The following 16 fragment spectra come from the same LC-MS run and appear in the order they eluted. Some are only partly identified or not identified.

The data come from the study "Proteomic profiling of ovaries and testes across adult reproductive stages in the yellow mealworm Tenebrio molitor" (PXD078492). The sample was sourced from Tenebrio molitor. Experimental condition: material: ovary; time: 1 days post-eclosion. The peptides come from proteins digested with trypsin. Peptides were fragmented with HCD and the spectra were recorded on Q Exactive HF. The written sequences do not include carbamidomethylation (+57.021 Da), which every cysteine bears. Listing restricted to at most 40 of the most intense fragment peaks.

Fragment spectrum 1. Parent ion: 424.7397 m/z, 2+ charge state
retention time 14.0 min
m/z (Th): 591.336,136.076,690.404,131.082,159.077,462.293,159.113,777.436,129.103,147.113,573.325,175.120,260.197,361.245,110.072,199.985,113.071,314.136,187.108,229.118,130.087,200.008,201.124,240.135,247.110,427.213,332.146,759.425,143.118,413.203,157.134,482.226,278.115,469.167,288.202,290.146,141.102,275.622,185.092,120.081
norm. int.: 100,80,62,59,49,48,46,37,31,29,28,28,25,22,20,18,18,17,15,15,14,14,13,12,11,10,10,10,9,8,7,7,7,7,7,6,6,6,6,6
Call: ASVETTLK [99%]
Ion assignments: 591.336 = y5, 690.404 = y6, 131.082 = a2, 159.077 = b2, 462.293 = y4, 159.113 = internal SV-CO, 777.436 = y7, 129.103 = y1-H2O, 147.113 = y1, 573.325 = y5-H2O, 260.197 = y2, 361.245 = y3, 314.136 = internal ETT-H2O, 187.108 = internal SV, 229.118 = internal VE, 130.087 = y1-NH3, 201.124 = internal VE-CO, 240.135 = b3-H2O, 332.146 = internal ETT, 759.425 = y7-H2O

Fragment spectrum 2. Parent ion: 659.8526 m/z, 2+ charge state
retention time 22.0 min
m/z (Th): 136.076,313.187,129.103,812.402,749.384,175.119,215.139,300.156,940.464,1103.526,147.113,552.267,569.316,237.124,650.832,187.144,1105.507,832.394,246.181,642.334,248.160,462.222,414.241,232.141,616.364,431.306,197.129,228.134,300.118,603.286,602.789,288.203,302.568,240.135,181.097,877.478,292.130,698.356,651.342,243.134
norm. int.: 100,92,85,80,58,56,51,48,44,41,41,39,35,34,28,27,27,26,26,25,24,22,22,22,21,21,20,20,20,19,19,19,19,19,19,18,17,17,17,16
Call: ELAQKPVGEGYK [90%]
Ion assignments: 136.076 = immonium Y, 313.187 = internal LAQ, 129.103 = y1-H2O, 749.384 = y7, 215.139 = a2, 147.113 = y1, 877.478 = y8, 651.342 = p-NH3 2+, 243.134 = b2

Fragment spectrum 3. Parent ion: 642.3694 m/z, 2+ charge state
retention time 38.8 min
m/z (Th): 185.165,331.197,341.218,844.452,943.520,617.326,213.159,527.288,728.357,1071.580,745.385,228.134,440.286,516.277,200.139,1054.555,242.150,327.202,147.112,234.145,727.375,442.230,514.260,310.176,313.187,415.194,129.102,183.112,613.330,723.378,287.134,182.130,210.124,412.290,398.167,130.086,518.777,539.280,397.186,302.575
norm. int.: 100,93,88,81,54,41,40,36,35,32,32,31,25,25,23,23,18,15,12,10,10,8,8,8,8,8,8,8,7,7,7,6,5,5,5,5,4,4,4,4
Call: VIQVVQTGQPSK [99%]
Ion assignments: 185.165 = a2, 331.197 = y3, 341.218 = b3, 844.452 = y8, 943.520 = y9, 617.326 = y6, 213.159 = b2, 527.288 = y10-H2O 2+, 728.357 = y7-NH3, 1071.580 = y10, 745.385 = y7, 228.134 = internal QV, 440.286 = b4, 516.277 = y5, 200.139 = internal QV-CO, 1054.555 = y10-NH3, 242.150 = internal IQ, 327.202 = internal QVV, 147.112 = y1, 234.145 = y2, 727.375 = y7-H2O, 442.230 = y4-NH3, 313.187 = y3-H2O, 415.194 = internal QTGQ, 129.102 = y1-H2O, 287.134 = internal QTG, 412.290 = a4, 130.086 = y1-NH3

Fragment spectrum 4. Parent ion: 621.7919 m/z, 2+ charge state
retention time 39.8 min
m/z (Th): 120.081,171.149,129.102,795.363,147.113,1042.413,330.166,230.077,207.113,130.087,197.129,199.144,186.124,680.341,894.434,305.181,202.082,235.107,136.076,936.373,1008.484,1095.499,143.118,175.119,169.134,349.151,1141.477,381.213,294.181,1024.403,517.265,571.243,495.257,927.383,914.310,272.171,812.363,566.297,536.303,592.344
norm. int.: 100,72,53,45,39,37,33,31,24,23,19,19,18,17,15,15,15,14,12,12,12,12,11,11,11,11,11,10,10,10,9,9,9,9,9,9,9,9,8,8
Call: FSNVDNANSFK [99%]
Ion assignments: 120.081 = immonium F, 129.102 = y1-H2O, 795.363 = y7, 147.113 = y1, 230.077 = internal DN, 207.113 = a2, 130.087 = y1-NH3, 680.341 = y6, 894.434 = y8, 202.082 = internal SN, 235.107 = b2, 1008.484 = y9, 1095.499 = y10, 349.151 = b3, 381.213 = y3, 294.181 = y2, 495.257 = y4, 566.297 = y5

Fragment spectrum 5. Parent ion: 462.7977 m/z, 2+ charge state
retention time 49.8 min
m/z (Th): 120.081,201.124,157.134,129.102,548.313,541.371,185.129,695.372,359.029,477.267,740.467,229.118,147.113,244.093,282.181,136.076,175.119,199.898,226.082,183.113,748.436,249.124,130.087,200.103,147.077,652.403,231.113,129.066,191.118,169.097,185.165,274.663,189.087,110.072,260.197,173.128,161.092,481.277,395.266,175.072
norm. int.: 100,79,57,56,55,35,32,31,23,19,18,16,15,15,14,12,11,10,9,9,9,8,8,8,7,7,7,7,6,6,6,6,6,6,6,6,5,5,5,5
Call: ALAQPALIK [99%]
Ion assignments: 157.134 = a2, 129.102 = y1-H2O, 541.371 = y5, 185.129 = b2, 740.467 = y7, 147.113 = y1, 282.181 = internal PAL, 130.087 = y1-NH3, 652.403 = y6-NH3, 260.197 = y2, 481.277 = b5, 395.266 = internal PALI

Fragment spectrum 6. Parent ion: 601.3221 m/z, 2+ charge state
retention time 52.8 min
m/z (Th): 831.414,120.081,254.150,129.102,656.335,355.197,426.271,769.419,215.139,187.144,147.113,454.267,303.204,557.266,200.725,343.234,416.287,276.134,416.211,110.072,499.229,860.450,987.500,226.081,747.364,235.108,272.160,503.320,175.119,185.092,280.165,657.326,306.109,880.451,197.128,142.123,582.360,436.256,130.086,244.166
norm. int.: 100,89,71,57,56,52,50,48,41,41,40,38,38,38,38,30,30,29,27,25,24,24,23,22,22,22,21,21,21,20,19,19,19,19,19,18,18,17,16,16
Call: LTGVPTHYWK [90%]
Ion assignments: 831.414 = y6, 254.150 = b3-H2O, 129.102 = y1-H2O, 355.197 = internal TGVP, 215.139 = b2, 187.144 = a2, 147.113 = y1, 416.211 = y6 2+, 110.072 = immonium H, 499.229 = internal PTHY, 987.500 = y8, 272.160 = b3, 197.128 = b2-H2O, 130.086 = y1-NH3, 244.166 = a3

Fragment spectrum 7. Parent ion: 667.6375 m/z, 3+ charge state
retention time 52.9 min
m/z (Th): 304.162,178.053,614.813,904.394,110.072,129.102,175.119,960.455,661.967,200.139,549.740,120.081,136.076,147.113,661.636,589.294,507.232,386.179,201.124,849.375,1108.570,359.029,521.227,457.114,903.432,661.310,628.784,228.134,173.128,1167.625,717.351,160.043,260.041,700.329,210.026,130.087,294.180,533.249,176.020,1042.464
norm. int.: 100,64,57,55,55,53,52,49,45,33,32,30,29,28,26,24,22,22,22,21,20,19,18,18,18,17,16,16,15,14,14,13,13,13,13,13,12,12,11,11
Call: RNDFQQDHGWQGLDER [99%]
Ion assignments: 304.162 = y2, 904.394 = b7, 110.072 = immonium H, 175.119 = y1, 960.455 = y8, 661.967 = p-NH3 3+, 549.740 = b9 2+, 120.081 = immonium F, 661.636 = p-H2O 3+, 589.294 = y5, 386.179 = b3, 849.375 = b14 2+, 521.227 = b8 2+, 903.432 = y7, 661.310 = b5, 717.351 = y6, 700.329 = y6-NH3, 533.249 = b4

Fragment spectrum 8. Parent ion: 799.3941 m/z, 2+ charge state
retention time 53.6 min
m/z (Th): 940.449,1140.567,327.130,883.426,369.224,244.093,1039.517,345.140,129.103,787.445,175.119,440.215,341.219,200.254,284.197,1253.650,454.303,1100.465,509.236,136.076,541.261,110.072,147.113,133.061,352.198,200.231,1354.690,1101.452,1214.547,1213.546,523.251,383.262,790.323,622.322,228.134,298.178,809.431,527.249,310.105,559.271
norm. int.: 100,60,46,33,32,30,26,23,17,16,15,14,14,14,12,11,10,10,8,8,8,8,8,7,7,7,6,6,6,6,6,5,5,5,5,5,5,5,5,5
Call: DQTITVGPSNSEPPR [99%]
Ion assignments: 940.449 = y9, 1140.567 = y11, 327.130 = b3-H2O, 883.426 = y8, 369.224 = y3, 244.093 = b2, 1039.517 = y10, 345.140 = b3, 175.119 = y1, 440.215 = b4-H2O, 1253.650 = y12, 541.261 = b5-H2O, 352.198 = y3-NH3, 1354.690 = y13, 559.271 = b5

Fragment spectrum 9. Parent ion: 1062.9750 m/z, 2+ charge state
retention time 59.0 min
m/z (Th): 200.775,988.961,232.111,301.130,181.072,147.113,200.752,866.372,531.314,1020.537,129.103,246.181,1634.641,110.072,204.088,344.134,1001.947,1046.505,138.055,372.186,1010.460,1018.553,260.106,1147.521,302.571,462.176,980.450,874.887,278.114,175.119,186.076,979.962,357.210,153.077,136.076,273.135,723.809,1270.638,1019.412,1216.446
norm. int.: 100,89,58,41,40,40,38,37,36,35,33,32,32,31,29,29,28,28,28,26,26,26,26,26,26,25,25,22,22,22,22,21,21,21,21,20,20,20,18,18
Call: NYVNCVLDKGNCTPEGER [90%]
Ion assignments: 866.372 = y15-NH3 2+, 260.106 = b2-H2O, 1147.521 = y10, 874.887 = y15 2+, 278.114 = b2, 175.119 = y1, 136.076 = immonium Y, 1019.412 = y9

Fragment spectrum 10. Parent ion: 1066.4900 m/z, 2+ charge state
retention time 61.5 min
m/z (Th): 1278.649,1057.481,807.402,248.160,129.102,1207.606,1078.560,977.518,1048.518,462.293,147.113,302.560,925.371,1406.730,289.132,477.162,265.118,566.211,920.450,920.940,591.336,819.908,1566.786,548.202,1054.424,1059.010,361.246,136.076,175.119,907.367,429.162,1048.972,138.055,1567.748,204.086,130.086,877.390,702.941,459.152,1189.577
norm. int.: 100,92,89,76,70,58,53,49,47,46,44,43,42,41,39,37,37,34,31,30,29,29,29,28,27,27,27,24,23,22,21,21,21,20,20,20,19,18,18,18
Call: EYSDACKAETGISEETLTK [99%]
Ion assignments: 1278.649 = y12, 1057.481 = p-H2O 2+, 807.402 = y7, 248.160 = y2, 129.102 = y1-H2O, 1207.606 = y11, 1078.560 = y10, 977.518 = y9, 462.293 = y4, 147.113 = y1, 925.371 = b8, 1406.730 = y13, 289.132 = internal CK, 477.162 = b4-H2O, 265.118 = a2, 566.211 = b5, 920.450 = y17 2+, 591.336 = y5, 1566.786 = y14, 548.202 = b5-H2O, 1054.424 = b9, 361.246 = y3, 136.076 = immonium Y, 907.367 = b8-H2O, 130.086 = y1-NH3, 1189.577 = y11-H2O

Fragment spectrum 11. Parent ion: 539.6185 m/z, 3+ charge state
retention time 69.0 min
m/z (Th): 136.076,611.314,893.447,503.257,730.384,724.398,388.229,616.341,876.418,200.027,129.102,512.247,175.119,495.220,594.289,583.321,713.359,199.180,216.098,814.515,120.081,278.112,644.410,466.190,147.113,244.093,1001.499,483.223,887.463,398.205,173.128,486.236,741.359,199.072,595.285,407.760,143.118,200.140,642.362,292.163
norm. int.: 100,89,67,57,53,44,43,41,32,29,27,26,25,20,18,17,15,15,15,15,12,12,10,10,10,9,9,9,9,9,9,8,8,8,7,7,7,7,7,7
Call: KGPDNVIYNLDNVR [99%]
Ion assignments: 136.076 = immonium Y, 611.314 = b6, 893.447 = y7, 503.257 = y4, 730.384 = y6, 724.398 = b7, 388.229 = y3, 616.341 = y5, 876.418 = y7-NH3, 512.247 = b5, 175.119 = y1, 495.220 = b5-NH3, 594.289 = b6-NH3, 583.321 = a6, 713.359 = y6-NH3, 278.112 = internal YN, 1001.499 = b9, 887.463 = b8, 398.205 = b4, 486.236 = y4-NH3

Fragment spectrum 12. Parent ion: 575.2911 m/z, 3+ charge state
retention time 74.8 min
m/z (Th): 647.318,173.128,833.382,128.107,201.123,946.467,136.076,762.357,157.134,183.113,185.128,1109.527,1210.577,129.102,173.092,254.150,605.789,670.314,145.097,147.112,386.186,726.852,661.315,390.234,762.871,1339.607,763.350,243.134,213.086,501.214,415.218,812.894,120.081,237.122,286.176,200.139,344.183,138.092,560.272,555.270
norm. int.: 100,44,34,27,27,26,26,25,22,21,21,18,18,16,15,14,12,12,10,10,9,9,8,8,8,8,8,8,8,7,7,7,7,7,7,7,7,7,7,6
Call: VTALETYLADPCKDK [99%]
Ion assignments: 647.318 = y5, 173.128 = a2, 833.382 = y7, 201.123 = b2, 946.467 = y8, 136.076 = immonium Y, 157.134 = internal AL-CO, 183.113 = b2-H2O, 185.128 = internal AL, 1109.527 = y9, 1210.577 = y10, 129.102 = y1-H2O, 173.092 = internal TA, 254.150 = b3-H2O, 605.789 = y10 2+, 670.314 = y11 2+, 145.097 = internal TA-CO, 147.112 = y1, 386.186 = internal PCK, 726.852 = y12 2+, 661.315 = y11-H2O 2+, 390.234 = y3, 1339.607 = y11, 243.134 = internal LE, 213.086 = internal DP, 501.214 = internal DPCK, 415.218 = internal TALE, 812.894 = y14 2+, 286.176 = internal TAL, 344.183 = internal LET, 555.270 = y9 2+

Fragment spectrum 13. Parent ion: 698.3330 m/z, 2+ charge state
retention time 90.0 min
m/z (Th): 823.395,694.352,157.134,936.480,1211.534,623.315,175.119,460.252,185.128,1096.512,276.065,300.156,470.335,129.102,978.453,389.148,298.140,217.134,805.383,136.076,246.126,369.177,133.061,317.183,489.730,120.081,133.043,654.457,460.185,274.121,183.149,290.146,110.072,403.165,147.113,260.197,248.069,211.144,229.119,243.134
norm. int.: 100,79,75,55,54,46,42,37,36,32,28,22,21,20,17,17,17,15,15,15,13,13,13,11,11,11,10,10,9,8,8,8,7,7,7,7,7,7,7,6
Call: ALDCLEAYGLDR [99%]
Ion assignments: 823.395 = y7, 694.352 = y6, 157.134 = a2, 936.480 = y8, 1211.534 = y10, 623.315 = y5, 175.119 = y1, 460.252 = y4, 185.128 = b2, 1096.512 = y9, 276.065 = internal DC, 300.156 = b3, 389.148 = internal LDC, 805.383 = y7-H2O, 136.076 = immonium Y, 246.126 = internal CL-CO, 133.043 = immonium C(cam), 460.185 = b4, 274.121 = internal CL, 290.146 = y2, 403.165 = internal CLE, 248.069 = internal DC-CO, 229.119 = internal LD, 243.134 = internal LE

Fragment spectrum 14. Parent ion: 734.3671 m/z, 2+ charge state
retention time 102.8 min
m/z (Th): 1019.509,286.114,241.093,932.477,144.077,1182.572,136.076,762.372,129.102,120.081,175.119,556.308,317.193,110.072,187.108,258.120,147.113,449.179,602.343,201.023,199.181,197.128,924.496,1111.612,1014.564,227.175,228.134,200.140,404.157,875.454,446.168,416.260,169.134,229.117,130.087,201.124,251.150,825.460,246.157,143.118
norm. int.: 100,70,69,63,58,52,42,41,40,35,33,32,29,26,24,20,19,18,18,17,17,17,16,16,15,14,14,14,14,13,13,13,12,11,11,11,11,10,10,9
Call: LDNSNPYWLAFK [45%] / LDNSNPYWIAFK [45%]
Ion assignments (best match): 136.076 = immonium Y, 129.102 = y1-H2O, 120.081 = immonium F, 147.113 = y1, 924.496 = y7, 229.117 = b2, 130.087 = y1-NH3, 201.124 = a2

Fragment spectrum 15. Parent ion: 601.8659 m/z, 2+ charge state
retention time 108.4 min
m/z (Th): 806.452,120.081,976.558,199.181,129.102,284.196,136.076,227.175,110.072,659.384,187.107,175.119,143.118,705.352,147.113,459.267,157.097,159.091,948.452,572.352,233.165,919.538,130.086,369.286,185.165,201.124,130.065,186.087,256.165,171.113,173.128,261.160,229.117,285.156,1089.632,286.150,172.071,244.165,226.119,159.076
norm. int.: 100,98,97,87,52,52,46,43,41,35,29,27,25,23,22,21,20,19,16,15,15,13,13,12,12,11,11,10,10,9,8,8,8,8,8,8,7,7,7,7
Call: LLGIFSLGVQR [99%]
Ion assignments: 806.452 = y7, 120.081 = immonium F, 976.558 = y9, 199.181 = a2, 129.102 = internal GV-CO, 284.196 = b3, 227.175 = b2, 659.384 = y6, 175.119 = y1, 143.118 = internal LG-CO, 459.267 = y4, 157.097 = internal GV, 572.352 = y5, 233.165 = internal IF-CO, 919.538 = y8, 201.124 = internal SL, 171.113 = internal LG, 173.128 = internal SL-CO, 261.160 = internal IF, 285.156 = internal GVQ, 1089.632 = y10, 286.150 = y2-NH3

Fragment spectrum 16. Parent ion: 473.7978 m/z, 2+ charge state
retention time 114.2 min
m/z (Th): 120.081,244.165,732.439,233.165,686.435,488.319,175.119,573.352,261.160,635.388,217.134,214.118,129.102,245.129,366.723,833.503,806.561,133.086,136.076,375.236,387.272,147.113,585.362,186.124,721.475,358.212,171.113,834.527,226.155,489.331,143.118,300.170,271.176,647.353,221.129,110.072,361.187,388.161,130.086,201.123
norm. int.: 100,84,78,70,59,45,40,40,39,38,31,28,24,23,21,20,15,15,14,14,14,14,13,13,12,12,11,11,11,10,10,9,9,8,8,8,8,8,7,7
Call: LFLWVLR [99%]
Ion assignments: 120.081 = immonium F, 233.165 = a2, 686.435 = y5, 175.119 = y1, 573.352 = y4, 261.160 = b2, 833.503 = y6, 387.272 = y3, 271.176 = y2-NH3